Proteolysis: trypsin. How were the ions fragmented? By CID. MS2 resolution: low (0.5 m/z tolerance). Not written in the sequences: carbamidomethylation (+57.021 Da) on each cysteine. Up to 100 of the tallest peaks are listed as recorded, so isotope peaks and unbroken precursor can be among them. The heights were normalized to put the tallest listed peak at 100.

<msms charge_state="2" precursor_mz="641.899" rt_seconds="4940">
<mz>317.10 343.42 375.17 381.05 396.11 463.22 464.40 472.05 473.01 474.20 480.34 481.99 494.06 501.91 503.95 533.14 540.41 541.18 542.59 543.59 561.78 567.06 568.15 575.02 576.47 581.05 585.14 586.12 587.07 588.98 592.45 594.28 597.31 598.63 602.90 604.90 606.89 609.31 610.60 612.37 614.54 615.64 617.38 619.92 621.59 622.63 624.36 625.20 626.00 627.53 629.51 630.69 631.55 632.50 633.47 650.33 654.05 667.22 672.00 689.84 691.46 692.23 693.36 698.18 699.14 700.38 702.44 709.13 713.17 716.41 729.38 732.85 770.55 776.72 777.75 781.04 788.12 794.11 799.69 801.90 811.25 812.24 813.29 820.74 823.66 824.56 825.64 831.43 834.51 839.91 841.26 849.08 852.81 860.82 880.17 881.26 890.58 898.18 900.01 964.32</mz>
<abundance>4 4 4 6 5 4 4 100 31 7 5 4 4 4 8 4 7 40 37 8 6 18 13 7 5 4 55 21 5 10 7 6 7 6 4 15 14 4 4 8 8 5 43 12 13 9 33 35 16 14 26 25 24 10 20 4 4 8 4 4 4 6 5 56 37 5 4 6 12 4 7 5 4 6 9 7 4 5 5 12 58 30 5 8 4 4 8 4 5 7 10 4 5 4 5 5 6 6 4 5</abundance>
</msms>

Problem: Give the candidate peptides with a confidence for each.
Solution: VVWSLLLPSLR [very strong]

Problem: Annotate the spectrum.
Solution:
* 585.14 = y5
* 542.59 = y9 2+
* 472.05 = y4 or b4
* 567.06 = b5-H2O or y5-H2O
* 698.18 = y6 or b6
* 811.25 = y7 or b7
* 586.12 = y5 iso1

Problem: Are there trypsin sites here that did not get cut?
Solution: None.

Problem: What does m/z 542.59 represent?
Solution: What appears at m/z 542.59 is y9 2+, namely the last 9 residues (WSLLLPSLR), charge 2+.